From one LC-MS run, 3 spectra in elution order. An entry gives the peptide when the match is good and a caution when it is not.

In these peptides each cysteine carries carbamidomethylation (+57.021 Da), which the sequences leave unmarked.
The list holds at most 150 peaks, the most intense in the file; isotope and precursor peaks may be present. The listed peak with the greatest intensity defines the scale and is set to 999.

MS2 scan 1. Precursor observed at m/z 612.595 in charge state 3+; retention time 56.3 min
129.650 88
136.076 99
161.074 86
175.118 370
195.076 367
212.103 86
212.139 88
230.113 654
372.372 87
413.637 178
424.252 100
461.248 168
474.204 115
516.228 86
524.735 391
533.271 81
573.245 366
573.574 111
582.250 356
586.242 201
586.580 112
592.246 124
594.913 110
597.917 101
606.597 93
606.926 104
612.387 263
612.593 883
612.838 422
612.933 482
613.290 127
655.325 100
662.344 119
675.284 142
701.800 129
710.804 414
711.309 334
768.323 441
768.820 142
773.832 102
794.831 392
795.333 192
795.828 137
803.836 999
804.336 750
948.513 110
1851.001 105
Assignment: TQADAWDINQGHQSAR with a calcium ion in place of two protons (+37.947 Da); the site is not settled
Conf.: 90%
Labelled peaks: y14++ 803.836 | precursor+++ 612.593 | y14++ iso1 804.336 | b2 230.113 | precursor+++ iso1 612.933 | y13++ 768.323 | y12++ 710.804 | y14-H2O++ 794.831 | y1 175.118 | y10-H2O++ 573.245 | y10++ 582.250 | y12++ iso1 711.309 | y14-H2O++ iso1 795.333 | y4 461.248 | y13++ iso1 768.820 | y11++ 675.284 | y14-H2O++ iso2 795.828 | y12-H2O++ 701.800 | precursor-H2O+++ iso1 606.926 | y6 655.325 | precursor-H2O+++ 606.597 | b2-H2O 212.103

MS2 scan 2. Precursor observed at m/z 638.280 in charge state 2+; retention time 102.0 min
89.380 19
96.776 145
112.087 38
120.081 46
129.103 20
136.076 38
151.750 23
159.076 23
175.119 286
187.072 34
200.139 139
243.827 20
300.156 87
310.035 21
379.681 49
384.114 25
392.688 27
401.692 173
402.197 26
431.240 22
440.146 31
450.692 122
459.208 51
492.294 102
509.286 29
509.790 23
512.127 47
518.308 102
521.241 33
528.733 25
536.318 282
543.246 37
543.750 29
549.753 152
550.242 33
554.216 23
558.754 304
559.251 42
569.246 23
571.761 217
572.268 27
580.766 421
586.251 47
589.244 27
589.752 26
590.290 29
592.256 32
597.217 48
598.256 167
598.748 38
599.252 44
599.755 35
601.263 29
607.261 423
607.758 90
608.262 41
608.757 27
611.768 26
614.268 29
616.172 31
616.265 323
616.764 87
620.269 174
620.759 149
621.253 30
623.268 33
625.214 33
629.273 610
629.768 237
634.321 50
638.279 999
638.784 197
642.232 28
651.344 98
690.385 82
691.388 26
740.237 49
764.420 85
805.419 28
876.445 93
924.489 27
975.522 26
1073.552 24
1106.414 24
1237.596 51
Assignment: no peptide assigned

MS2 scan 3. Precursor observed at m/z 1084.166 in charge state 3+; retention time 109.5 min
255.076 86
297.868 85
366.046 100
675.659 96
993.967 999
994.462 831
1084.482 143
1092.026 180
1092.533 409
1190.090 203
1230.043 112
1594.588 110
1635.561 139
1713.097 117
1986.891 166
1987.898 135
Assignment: AEEDNPESPVPVPPSAESHLN[Deamidated]GFNTDQMLK
Conf.: 40%
Lower-ranked matches: AEEDNPESPVPVPPSAESHLNGFN[Deamidated]TDQMLK [10%]; none of these [50%]
Positional isomers that this scan does not fully resolve.
Labelled peaks for the first candidate: y18++ 993.967 | y18++ iso1 994.462 | y20++ iso1 1092.533 | y22++ 1190.090 | y20++ 1092.026 | y18 1986.891 | y18 iso1 1987.898

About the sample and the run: The study's record names Escherichia coli and Bacillus subtilis subsp. subtilis 6051-HGW. Experimental condition: strain: K12; material: cells; medium: M9 minimal medium with glucose; treatment: glucose-2-13C labeling; dose: 0% 13C2 glucose (natural abundance). The sample was digested using trypsin. Instrument used: Q Exactive Plus. Fragmentation used: HCD.